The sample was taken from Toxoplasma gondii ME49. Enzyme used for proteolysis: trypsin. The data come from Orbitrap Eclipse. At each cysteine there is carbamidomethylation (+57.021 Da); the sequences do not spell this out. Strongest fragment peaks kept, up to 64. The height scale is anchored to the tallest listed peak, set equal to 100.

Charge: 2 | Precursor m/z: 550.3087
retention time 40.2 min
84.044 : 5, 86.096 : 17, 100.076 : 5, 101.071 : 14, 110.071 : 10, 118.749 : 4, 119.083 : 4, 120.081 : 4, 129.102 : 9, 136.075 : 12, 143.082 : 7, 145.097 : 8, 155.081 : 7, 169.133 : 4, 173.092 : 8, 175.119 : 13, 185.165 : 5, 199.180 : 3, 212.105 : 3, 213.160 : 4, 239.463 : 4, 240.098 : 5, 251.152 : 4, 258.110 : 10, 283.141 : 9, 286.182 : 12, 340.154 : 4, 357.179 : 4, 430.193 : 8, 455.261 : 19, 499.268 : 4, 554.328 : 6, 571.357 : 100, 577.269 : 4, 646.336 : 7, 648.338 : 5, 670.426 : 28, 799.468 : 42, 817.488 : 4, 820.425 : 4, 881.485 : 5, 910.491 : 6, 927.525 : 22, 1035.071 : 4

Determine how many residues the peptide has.
Number of residues: 10.

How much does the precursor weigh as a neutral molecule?
1098.603 Da, calculated as (m/z − 1.00728) × 2.

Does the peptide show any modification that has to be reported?
No, none to report.

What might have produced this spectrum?
ATQEVPSLVR (firm)

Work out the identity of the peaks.
84.044: imm E-H2O, 86.096: imm L/I, 101.071: imm Q, 145.097: a2, 155.081: b2-H2O, 173.092: b2, 175.119: y1, 185.165: internal LV-CO, 213.160: internal LV, 240.098: internal QE-H2O, 258.110: internal QE, 283.141: b3-H2O, 286.182: y5²⁺, 357.179: internal QEV, 430.193: b4, 455.261: y8-H2O²⁺, 554.328: y5-NH3, 571.357: y5, 670.426: y6, 799.468: y7, 910.491: y8-NH3, 927.525: y8

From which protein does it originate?
Histidine--tRNA ligase, cytoplasmic (TGME49_280600, A0A125YMK6), residues 1104 to 1113.

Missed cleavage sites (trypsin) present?
Missed sites: 0.

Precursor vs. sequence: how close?
Calculation gives m/z 550.3089, hence an error of -0.4 ppm.